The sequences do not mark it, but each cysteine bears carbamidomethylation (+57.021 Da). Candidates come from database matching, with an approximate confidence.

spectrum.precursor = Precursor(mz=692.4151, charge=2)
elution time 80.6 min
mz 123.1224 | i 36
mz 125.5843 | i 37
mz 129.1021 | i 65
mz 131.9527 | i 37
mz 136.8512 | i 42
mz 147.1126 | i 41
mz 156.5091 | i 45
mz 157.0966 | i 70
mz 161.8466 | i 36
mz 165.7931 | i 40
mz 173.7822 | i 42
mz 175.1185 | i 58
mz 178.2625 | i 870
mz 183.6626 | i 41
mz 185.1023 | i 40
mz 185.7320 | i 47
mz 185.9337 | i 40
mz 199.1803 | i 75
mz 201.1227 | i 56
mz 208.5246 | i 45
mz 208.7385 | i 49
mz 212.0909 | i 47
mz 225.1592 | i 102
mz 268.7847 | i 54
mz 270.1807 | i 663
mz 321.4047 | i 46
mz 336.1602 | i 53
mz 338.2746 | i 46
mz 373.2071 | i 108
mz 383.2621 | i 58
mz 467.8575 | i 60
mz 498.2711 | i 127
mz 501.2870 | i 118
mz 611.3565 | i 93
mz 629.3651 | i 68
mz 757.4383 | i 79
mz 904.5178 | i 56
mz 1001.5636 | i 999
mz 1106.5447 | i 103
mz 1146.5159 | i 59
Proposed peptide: GVLIPFALSLPEK 99%
Mods: none
Molecular formula: C67H110N14O17
Precursor error: -1.2 ppm
Share of listed intensity explained: 50%
Bond coverage: 7 of 12
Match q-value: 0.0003
Residues the ladder does not order: G1-V2, A7-L10, P11-E12
Peaks accounted for:
- 1001.56: y9
- 270.18: b3
- 501.29: y9^2
- 373.21: y3
- 757.44: y7
- 157.10: b2
- 629.37: int PFALSL
- 129.10: a2
- 383.26: b4
- 201.12: int LS
- 904.52: y8
- 147.11: y1

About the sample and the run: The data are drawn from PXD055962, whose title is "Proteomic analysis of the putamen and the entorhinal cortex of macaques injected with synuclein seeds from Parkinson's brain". Recorded for this sample: organism: Papio (baboon). Protease for the digest: trypsin. Which instrument and fragmentation? Orbitrap Fusion Lumos and HCD.